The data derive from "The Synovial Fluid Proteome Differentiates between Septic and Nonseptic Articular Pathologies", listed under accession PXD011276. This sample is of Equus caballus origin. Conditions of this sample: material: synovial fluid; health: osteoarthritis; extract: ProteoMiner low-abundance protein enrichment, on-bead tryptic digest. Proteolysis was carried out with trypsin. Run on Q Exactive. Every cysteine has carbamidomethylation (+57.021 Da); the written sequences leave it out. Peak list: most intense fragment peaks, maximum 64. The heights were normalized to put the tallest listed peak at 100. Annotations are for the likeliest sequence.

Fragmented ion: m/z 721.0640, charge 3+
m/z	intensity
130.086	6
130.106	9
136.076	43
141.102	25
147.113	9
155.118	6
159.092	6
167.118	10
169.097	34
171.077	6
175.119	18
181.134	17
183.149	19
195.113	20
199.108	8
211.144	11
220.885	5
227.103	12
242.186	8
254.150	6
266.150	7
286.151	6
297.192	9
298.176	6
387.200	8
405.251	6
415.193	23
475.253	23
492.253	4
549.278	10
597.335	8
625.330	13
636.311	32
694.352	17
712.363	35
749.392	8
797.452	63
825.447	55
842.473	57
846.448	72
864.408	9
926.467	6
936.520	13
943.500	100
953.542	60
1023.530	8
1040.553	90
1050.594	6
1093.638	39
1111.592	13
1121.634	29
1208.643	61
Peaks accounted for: {"y1": 175.119, "y4": 492.253, "y5": 549.278, "y6": 636.311, "y7": 749.392, "y8": 846.448, "y9": 943.500, "y10": 1040.553, "y11": 1111.592, "y12": 1208.643, "b2": 286.151, "b3": 415.193, "b5": 625.330, "b6": 712.363, "b7": 825.447, "b8": 953.542, "b9": 1050.594, "b10": 1121.634, "y9-NH3": 926.467, "y10-NH3": 1023.530, "b6-H2O": 694.352, "b8-NH3": 936.520, "a3": 387.200, "a5": 597.335, "a7": 797.452, "a10": 1093.638, "internal PA-CO": 141.102, "internal PP-CO": 167.118, "internal PA": 169.097, "internal PL-CO": 183.149, "internal PP": 195.113, "internal EP-CO": 199.108, "internal PL": 211.144, "internal EP": 227.103, "internal LK": 242.186, "internal PAP": 266.150, "internal KPA": 297.192, "internal PLS": 298.176, "internal PPPI": 405.251, "imm. Y": 136.076}
Proposed peptides: {"REEPLSLKPAPPPISGPGYR": 0.99}
Mods: none
Theoretical neutral mass: 2160.1691 Da
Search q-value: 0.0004
Protein's organism: Equus caballus
Neutral mass: 2160.170 Da